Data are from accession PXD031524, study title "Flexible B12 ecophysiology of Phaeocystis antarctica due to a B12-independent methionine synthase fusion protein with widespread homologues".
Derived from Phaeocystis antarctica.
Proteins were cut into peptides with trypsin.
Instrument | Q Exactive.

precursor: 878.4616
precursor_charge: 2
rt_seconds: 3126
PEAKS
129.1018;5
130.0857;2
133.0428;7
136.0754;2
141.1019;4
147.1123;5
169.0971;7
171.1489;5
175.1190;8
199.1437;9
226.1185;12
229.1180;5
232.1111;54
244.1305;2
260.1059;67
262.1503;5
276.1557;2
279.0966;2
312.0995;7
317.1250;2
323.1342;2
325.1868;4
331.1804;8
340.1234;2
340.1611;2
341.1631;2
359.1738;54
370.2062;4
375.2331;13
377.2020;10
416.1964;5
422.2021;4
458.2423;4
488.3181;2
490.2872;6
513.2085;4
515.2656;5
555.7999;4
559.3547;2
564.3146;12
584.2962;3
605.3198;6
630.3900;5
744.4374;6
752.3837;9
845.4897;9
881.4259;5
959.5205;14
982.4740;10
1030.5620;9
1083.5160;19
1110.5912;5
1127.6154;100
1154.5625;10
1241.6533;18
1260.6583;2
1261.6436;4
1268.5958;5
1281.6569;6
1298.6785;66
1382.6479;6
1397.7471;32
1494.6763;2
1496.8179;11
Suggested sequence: C[Carbamidomethyl]VVVGNPANTNAAILSR 99%
Theoretical neutral mass: 1754.9098 Da; Bonds covered: 15 of 16; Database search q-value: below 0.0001; From protein: Malate dehydrogenase (PANT1444_LOCUS6651, A0A7S0EDJ7); Position in protein: 134-150; Protein's organism: Phaeocystis antarctica; Precursor neutral mass: 1754.909 Da
Peak annotations: 133.0428 -> a1, 141.1019 -> internal PA-CO, 169.0971 -> internal PA, 171.1489 -> internal VV-CO, 175.1190 -> y1, 199.1437 -> internal VV, 232.1111 -> a2, 260.1059 -> b2, 262.1503 -> y2, 331.1804 -> a3, 340.1611 -> internal GNPA, 341.1631 -> b3-H2O, 359.1738 -> b3, 370.2062 -> internal VVGN, 375.2331 -> y3, 458.2423 -> b4, 488.3181 -> y4, 515.2656 -> b5, 555.7999 -> y11-NH3 2+, 559.3547 -> y5, 564.3146 -> y11 2+, 630.3900 -> y6, 744.4374 -> y7, 845.4897 -> y8, 959.5205 -> y9, 1030.5620 -> y10, 1110.5912 -> y11-NH3, 1127.6154 -> y11, 1241.6533 -> y12, 1268.5958 -> b13, 1281.6569 -> y13-NH3, 1298.6785 -> y13, 1397.7471 -> y14, 1496.8179 -> y15